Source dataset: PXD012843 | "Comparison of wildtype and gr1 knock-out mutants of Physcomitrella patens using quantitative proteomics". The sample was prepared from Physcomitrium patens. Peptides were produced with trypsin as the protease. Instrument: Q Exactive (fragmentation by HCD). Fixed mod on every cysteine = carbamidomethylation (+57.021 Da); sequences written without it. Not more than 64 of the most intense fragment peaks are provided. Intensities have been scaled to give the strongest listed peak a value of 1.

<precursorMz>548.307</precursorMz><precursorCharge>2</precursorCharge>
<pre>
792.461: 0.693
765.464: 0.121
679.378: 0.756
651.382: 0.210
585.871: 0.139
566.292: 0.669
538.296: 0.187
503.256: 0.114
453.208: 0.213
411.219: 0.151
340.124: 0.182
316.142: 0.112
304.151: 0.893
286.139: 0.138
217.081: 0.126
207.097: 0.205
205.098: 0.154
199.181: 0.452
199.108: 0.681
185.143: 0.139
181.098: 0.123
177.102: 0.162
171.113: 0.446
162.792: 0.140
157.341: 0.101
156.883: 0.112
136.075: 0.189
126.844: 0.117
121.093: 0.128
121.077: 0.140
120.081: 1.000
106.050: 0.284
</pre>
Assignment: LLDSHLIPTS [99%]
Modified residues: none; Formula: C49H82N12O16; Matched intensity: 66%; Cleavages seen: 5 of 9; Organism: Physcomitrium patens; Measured neutral mass: 1094.599 Da; Cleavage: one end was not made by the enzyme; Residues the ladder does not order: L1-H5
Assignments: y1 at 106.050, PT-CO internal at 171.113, PT-H2O internal at 181.098, PT internal at 199.108, a2 at 199.181, y2 at 207.097, y3-H2O at 286.139, y3 at 304.151, DSH internal at 340.124, LDSH internal at 453.208, a5 at 538.296, b5 at 566.292, a6 at 651.382, b6 at 679.378, b7 at 792.461